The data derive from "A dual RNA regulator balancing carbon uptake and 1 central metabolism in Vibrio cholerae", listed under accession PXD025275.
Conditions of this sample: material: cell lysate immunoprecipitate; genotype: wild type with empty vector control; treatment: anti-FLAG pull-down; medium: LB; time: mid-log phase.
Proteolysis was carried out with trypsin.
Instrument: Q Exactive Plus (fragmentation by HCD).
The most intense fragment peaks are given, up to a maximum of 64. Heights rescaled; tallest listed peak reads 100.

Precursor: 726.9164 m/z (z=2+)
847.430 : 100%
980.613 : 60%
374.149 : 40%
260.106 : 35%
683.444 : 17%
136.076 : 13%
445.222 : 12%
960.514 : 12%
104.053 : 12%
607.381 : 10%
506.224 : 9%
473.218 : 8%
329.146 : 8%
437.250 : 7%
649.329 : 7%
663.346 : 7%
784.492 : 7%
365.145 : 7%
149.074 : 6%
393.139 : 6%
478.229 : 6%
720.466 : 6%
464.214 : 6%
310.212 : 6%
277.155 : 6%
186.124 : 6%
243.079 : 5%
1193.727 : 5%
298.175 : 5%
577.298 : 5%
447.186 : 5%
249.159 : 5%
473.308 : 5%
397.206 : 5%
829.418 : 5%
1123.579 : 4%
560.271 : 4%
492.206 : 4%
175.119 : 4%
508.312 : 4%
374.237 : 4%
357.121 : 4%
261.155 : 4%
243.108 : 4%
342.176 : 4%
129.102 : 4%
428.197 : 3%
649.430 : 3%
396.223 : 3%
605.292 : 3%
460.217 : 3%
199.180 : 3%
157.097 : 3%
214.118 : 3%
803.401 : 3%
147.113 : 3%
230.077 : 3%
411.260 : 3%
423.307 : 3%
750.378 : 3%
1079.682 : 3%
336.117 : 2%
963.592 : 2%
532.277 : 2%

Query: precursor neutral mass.
1451.818 Da, found by subtracting 1.00728 from the m/z and multiplying the difference by 2.

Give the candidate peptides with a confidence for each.
MQNVPVTPIVINK 99%

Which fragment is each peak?
imm M	104.053
y1-18	129.102
y1	147.113
b2-17	243.079
b2	260.106
y2	261.155
int(PVT)	298.175
int(PIV)	310.212
int(QNV)	342.176
b3-17	357.121
b3	374.149
y3	374.237
int(VTPI)	411.260
a4	445.222
b4	473.218
y4	473.308
int(PVTPI)	508.312
int(PVTPIV)	607.381
y6	683.444
y7	784.492
y9-17	963.592
y9	980.613
y10	1079.682
y11	1193.727

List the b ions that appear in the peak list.
b2, b3 and b4.

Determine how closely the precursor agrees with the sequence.
We calculate m/z 726.9158, so the error is +0.8 ppm.